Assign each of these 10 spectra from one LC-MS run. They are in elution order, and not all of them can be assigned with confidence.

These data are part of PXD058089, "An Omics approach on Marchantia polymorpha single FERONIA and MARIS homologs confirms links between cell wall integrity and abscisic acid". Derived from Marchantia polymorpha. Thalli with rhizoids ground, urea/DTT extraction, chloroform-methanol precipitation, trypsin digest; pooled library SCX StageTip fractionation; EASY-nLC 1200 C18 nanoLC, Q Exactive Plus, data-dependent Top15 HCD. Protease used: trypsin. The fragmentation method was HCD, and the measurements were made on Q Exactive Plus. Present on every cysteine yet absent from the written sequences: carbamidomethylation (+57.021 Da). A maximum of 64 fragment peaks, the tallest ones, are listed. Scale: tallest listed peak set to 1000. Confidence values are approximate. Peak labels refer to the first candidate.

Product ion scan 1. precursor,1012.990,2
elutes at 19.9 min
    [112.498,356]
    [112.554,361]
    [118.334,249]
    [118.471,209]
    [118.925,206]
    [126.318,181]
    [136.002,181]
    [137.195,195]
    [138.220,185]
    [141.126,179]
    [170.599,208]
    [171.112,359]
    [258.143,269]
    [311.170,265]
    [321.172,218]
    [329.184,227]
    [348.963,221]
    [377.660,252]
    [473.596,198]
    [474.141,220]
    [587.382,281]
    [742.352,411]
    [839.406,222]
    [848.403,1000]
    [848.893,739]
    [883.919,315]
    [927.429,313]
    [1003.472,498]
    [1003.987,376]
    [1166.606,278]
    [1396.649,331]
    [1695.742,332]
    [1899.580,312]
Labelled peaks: 321.17 is y3 +SSK; 1166.61 is y11; 1396.65 is y13 +TE; 742.35 is y14^2+ +S; 848.40 is y16^2+ +PD; 883.92 is y17^2+ +A; 927.43 is y18^2+ +S; 171.11 is b2 +VA; 258.14 is b3 +S; 329.18 is b4 +A; 839.41 is y16-H2O^2+; 311.17 is b4-H2O; 1003.47 is precursor-H2O^2+; 1003.99 is precursor-NH3^2+
Potential peptides:
#1 VASAPDSTESSPRPSPHSSK as its M+1 isotope	probable

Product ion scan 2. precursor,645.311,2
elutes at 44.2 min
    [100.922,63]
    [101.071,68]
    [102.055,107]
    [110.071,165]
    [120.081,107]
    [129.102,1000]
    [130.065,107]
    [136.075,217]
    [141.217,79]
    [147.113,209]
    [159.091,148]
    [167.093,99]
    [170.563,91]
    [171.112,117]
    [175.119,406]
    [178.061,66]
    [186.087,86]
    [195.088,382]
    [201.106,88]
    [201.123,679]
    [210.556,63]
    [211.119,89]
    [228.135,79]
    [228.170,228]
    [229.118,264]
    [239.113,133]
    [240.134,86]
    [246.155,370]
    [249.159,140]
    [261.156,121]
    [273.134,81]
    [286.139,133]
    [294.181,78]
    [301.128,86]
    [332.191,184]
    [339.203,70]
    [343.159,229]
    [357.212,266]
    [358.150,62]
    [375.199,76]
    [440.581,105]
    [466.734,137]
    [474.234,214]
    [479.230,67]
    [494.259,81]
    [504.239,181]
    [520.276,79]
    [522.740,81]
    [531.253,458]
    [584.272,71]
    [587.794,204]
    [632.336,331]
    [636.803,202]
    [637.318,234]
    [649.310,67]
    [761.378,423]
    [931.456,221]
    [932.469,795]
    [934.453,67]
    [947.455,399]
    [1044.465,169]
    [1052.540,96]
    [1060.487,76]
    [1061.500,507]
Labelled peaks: 175.12 is y1 +R; 246.16 is y2 +A; 375.20 is y3 +E; 504.24 is y4 +E; 632.34 is y5 +K; 761.38 is y6 +E; 947.46 is y7 +W; 474.23 is y7^2+; 1061.50 is y8 +N; 531.25 is y8^2+; 587.79 is y9^2+ +L; 229.12 is b2 +DL; 343.16 is b3 +N; 1044.47 is b8; 522.74 is b8^2+; 201.12 is a2; 636.80 is precursor-NH3^2+; 228.14 is int LN; 273.13 is int NW-CO; 301.13 is int NW; 102.06 is Imm-E; 159.09 is Imm-W
Potential peptides:
#1 DLNWEKEEAR	secure

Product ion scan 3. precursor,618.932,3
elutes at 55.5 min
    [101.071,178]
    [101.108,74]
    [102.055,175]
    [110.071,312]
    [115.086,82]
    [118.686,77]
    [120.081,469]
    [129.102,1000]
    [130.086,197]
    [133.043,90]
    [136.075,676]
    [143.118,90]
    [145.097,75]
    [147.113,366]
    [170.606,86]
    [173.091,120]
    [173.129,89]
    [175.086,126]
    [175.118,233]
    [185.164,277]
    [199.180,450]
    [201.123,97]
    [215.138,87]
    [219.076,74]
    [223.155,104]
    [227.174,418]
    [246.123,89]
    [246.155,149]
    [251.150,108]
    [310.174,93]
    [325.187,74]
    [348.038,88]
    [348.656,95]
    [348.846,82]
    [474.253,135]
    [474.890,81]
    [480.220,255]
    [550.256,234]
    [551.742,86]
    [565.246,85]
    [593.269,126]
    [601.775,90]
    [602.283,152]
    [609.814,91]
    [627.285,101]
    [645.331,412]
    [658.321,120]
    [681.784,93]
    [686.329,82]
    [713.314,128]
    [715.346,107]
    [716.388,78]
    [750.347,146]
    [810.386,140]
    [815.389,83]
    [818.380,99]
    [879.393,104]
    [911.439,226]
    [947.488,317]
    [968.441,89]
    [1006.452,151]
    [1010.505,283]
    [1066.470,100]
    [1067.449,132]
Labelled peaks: 175.12 is y1 +R; 246.16 is y2 +A; 750.35 is y6; 879.39 is y7 +E; 1067.45 is y9 +ST; 251.15 is b2 +HL; 480.22 is b4 +DN; 627.29 is b5 +F; 815.39 is y7-CH4SO; 223.16 is a2; 102.06 is Imm-E; 110.07 is Imm-H; 120.08 is Imm-F; 133.04 is Imm-C(cam)
Potential peptides:
#1 HLDNFCSTEEDM[+15.9949]LAR as its M+1 isotope	probable

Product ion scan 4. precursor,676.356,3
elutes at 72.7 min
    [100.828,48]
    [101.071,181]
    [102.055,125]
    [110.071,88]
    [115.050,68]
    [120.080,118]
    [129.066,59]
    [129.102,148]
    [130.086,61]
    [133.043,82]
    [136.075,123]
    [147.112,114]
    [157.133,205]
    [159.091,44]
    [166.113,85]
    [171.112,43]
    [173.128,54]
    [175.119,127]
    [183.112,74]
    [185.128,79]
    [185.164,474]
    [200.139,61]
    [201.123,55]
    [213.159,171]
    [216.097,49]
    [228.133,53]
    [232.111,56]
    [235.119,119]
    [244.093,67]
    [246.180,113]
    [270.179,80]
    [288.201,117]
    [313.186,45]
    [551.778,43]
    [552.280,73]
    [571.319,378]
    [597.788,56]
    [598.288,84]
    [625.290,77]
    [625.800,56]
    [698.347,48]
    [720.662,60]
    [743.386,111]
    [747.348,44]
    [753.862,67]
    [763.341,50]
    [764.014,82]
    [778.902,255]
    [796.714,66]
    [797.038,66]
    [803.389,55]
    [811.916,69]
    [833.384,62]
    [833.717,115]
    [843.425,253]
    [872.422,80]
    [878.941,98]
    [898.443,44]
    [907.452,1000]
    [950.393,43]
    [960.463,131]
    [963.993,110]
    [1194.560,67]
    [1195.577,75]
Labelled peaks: 175.12 is y1 +R; 288.20 is y2 +I; 571.32 is y9^2+; 743.39 is y12^2+ +TQD; 778.90 is y13^2+ +A; 843.43 is y14^2+ +E; 878.94 is y15^2+ +A; 907.45 is y16^2+ +G; 963.99 is y17^2+ +L; 213.16 is b2 +VL; 270.18 is b3 +G; 898.44 is y16-H2O^2+; 185.16 is a2; 129.07 is int GA; 171.11 is int LG; 216.10 is int QD-CO; 244.09 is int QD; 101.07 is Imm-Q; 102.06 is Imm-E
Potential peptides:
#1 VLGAEATQDPTRLEQEIR as its M+1 isotope	secure

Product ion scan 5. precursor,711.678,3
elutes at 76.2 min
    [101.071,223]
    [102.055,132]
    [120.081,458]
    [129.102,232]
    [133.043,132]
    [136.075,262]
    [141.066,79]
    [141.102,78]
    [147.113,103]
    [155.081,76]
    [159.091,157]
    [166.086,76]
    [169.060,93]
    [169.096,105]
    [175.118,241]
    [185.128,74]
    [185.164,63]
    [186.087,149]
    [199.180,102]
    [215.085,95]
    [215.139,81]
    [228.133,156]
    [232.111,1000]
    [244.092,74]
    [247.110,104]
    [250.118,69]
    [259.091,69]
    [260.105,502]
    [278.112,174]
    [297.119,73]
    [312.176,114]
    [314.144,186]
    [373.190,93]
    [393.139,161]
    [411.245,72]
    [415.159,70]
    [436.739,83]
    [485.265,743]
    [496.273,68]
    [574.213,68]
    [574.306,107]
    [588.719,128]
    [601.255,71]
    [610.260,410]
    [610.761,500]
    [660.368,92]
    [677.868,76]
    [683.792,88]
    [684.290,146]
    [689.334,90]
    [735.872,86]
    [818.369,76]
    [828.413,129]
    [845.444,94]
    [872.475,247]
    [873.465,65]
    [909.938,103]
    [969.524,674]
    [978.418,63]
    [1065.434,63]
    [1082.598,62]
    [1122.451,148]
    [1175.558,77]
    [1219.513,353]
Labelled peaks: 147.11 is y1 +K; 872.48 is y7; 436.74 is y7^2+; 969.52 is y8 +P; 485.27 is y8^2+; 1082.60 is y9 +L; 828.41 is y13^2+; 909.94 is y14^2+ +Y; 186.09 is b2 +AN; 314.14 is b3 +Q; 129.10 is y1-H2O; 169.06 is b2-NH3; 297.12 is b3-NH3; 574.21 is int WEEE; 101.07 is Imm-Q; 102.06 is Imm-E; 120.08 is Imm-F; 136.08 is Imm-Y; 159.09 is Imm-W
Potential peptides:
#1 ANQYWEEELPPNFNRPK as its M+1 isotope	probable

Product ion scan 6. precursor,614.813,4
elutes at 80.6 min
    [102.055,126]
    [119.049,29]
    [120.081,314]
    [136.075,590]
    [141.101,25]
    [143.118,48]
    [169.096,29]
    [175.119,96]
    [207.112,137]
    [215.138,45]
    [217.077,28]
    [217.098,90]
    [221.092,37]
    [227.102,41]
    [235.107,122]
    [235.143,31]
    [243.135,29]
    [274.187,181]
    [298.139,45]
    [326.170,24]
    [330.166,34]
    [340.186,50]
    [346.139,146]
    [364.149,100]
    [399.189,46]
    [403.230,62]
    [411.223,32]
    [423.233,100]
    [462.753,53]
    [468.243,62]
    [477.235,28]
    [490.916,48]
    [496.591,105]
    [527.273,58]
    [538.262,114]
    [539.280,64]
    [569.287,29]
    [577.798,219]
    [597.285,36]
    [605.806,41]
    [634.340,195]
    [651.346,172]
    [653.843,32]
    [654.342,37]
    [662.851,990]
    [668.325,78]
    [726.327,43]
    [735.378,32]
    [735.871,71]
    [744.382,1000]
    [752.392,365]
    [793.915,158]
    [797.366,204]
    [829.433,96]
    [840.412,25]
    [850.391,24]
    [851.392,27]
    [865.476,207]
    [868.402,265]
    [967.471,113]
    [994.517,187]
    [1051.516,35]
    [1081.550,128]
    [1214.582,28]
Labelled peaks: 175.12 is y1 +R; 274.19 is y2 +V; 403.23 is y3 +E; 462.75 is y7^2+; 527.27 is y8^2+ +E; 577.80 is y9^2+ +T; 634.34 is y10^2+ +L; 423.23 is y10^3+; 662.85 is y11^2+ +G; 744.38 is y12^2+ +Y; 496.59 is y12^3+; 793.92 is y13^2+ +V; 829.43 is y14^2+ +A; 169.10 is b2 +AP; 298.14 is b3 +E; 411.22 is b4 +L; 539.28 is b5 +Q; 668.33 is b6 +E; 797.37 is b7 +E; 868.40 is b8 +A; 967.47 is b9 +V; 569.29 is y9-NH3^2+; 653.84 is y11-H2O^2+; 654.34 is y11-NH3^2+; 735.38 is y12-H2O^2+; 735.87 is y12-NH3^2+; 850.39 is b8-H2O; 141.10 is a2; 840.41 is a8; 215.14 is int LT; 221.09 is int YG; 227.10 is int PE; 243.14 is int EL; 340.19 is int PEL; 468.24 is int PELQ; 597.29 is int PELQE; 726.33 is int PELQEE; 102.06 is Imm-E; 136.08 is Imm-Y; 851.39 is b8-H2O 13C
Potential peptides:
#1 APELQEEAVYGLTELHRDEVR as its M+2 isotope	secure

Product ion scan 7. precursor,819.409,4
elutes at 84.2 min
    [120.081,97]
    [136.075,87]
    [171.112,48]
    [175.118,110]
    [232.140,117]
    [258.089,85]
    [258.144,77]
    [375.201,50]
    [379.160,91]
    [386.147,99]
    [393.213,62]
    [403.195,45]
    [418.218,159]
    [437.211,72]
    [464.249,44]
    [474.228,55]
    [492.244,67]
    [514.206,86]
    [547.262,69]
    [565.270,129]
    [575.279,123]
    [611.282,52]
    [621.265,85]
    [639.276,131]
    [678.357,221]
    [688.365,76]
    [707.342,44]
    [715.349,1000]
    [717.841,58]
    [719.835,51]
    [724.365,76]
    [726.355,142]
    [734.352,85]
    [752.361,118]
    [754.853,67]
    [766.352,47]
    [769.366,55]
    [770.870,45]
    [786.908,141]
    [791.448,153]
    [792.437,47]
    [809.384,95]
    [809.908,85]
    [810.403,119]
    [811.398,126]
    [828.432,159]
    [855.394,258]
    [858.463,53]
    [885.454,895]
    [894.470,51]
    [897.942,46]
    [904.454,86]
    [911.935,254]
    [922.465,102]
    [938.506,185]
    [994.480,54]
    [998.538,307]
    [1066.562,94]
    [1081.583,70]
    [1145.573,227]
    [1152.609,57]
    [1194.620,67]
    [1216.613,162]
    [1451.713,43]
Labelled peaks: 175.12 is y1 +R; 437.21 is y3 +FD; 565.27 is y4 +Q; 678.36 is y5 +I; 938.51 is y7 +FI; 1066.56 is y8 +Q; 1194.62 is y9 +Q; 1451.71 is y11 +PC; 726.36 is y11^2+; 811.40 is b8; 719.84 is b14^2+; 769.37 is b15^2+ +V; 855.39 is b17^2+ +GD; 911.94 is b18^2+ +L; 547.26 is y4-H2O; 717.84 is y11-NH3^2+; 386.15 is int PCQ; 514.21 is int PCQQ; 120.08 is Imm-F
Potential peptides:
#1 NSPADKTPQHFSGAVGDLPCQQFIIQFDR as its M+1 isotope	probable

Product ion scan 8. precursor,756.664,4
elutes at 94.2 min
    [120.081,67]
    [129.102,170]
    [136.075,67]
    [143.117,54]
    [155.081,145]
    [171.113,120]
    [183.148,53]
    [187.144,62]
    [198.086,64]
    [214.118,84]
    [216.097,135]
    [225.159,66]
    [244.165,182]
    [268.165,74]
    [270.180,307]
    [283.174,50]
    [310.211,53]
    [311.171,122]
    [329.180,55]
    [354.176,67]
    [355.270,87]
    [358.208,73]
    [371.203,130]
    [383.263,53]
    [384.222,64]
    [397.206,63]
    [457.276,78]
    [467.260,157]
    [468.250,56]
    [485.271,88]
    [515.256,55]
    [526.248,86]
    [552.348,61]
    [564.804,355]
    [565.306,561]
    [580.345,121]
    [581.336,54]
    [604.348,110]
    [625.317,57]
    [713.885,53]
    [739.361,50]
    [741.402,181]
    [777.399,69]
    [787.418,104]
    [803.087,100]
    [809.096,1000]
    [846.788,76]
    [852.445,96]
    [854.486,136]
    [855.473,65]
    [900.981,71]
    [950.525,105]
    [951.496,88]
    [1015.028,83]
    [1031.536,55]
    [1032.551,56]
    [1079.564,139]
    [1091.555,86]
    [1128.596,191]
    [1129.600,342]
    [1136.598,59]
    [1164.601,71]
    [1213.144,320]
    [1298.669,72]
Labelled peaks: 244.17 is y2 +PK; 358.21 is y3 +N; 457.28 is y4 +V; 604.35 is y5 +F; 741.40 is y6 +H; 371.20 is y6^2+; 854.49 is y7 +I; 1298.67 is y11; 713.89 is y12^2+ +K; 787.42 is y13^2+ +F; 900.98 is y15^2+ +NI; 950.53 is y16^2+ +V; 1015.03 is y17^2+ +E; 1079.56 is y18^2+ +E; 1164.60 is y20^2+ +GI; 1213.14 is y21^2+ +P; 809.10 is y21^3+; 846.79 is y22^3+ +I; 951.50 is y25^3+ +VNT; 171.11 is b2 +LG; 270.18 is b3 +V; 384.22 is b4 +N; 485.27 is b5 +T; 129.10 is y1-H2O; 467.26 is b5-H2O; 468.25 is b5-NH3; 580.35 is b6-H2O; 581.34 is b6-NH3; 143.12 is a2; 155.08 is int PG; 198.09 is int NT-H2O; 214.12 is int VN; 216.10 is int NT; 268.17 is int IPG; 311.17 is int VNP; 329.18 is int NTI; 397.21 is int PGIE; 526.25 is int PGIEE; 625.32 is int PGIEEV; 120.08 is Imm-F
Potential peptides:
#1 LGVNTIPGIEEVNIFKDETVIHFVNPK as its M+1 isotope	secure

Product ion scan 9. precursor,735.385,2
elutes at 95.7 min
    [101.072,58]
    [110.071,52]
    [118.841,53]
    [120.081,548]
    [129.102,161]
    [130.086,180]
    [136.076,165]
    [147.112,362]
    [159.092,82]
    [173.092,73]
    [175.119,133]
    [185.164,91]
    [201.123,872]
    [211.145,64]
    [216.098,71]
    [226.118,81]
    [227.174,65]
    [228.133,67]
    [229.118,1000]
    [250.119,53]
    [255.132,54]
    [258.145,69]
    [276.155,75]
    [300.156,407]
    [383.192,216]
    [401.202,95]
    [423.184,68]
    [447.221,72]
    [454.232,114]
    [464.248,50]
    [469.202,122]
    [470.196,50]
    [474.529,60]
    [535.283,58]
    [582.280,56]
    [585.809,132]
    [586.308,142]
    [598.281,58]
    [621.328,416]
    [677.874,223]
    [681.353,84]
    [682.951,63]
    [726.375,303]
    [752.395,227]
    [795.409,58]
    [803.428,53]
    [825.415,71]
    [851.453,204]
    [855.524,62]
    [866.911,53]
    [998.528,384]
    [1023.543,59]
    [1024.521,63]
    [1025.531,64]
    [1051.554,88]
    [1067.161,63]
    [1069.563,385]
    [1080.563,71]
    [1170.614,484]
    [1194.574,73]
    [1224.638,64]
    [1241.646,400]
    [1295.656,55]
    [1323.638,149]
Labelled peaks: none made
Potential peptides: not identified

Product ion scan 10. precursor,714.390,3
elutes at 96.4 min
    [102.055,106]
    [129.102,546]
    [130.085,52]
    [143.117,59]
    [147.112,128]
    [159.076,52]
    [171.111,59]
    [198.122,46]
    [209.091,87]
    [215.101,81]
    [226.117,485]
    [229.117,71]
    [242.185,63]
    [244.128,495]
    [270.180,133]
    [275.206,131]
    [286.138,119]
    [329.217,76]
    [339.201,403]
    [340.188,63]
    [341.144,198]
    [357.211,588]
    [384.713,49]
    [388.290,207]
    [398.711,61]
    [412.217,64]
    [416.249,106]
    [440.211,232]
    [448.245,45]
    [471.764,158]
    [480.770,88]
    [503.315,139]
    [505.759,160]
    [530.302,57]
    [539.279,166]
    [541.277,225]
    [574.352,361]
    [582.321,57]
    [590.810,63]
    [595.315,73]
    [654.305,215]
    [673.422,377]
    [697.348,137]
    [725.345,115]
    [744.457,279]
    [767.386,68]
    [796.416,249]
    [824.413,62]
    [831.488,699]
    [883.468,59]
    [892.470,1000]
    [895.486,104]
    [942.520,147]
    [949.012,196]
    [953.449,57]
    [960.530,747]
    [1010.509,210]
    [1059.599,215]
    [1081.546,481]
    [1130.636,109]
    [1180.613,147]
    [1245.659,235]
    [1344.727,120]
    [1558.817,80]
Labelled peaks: 147.11 is y1 +K; 275.21 is y2 +K; 388.29 is y3 +L; 503.32 is y4 +D; 574.35 is y5 +A; 673.42 is y6 +V; 744.46 is y7 +A; 831.49 is y8 +S; 416.25 is y8^2+; 960.53 is y9 +E; 480.77 is y9^2+; 1059.60 is y10 +V; 530.30 is y10^2+; 1130.64 is y11 +A; 1245.66 is y12 +D; 1344.73 is y13 +V; 1558.82 is y15 +DV; 892.47 is y17^2+ +PQ; 595.32 is y17^3+; 949.01 is y18^2+ +L; 244.13 is b2 +DK; 357.21 is b3 +L; 582.32 is b5 +PQ; 697.35 is b6 +D; 796.42 is b7 +V; 398.71 is b7^2+; 895.49 is b8 +V; 448.25 is b8^2+; 1010.51 is b9 +D; 505.76 is b9^2+; 1081.55 is b10 +A; 541.28 is b10^2+; 1180.61 is b11 +V; 590.81 is b11^2+; 129.10 is y1-H2O; 130.09 is y1-NH3; 942.52 is y9-H2O; 471.76 is y9-H2O^2+; 883.47 is y17-H2O^2+; 226.12 is b2-H2O; 339.20 is b3-H2O; 340.19 is b3-NH3; 329.22 is a3; 143.12 is int AV-CO; 159.08 is int SA; 171.11 is int AV; 215.10 is int DV; 229.12 is int VE; 242.19 is int KL; 286.14 is int VDA; 341.14 is int PQD; 440.21 is int PQDV; 539.28 is int PQDVV; 654.31 is int PQDVVD; 102.06 is Imm-E
Potential peptides:
#1 DKLPQDVVDAVESAVADLKK as its M+1 isotope	secure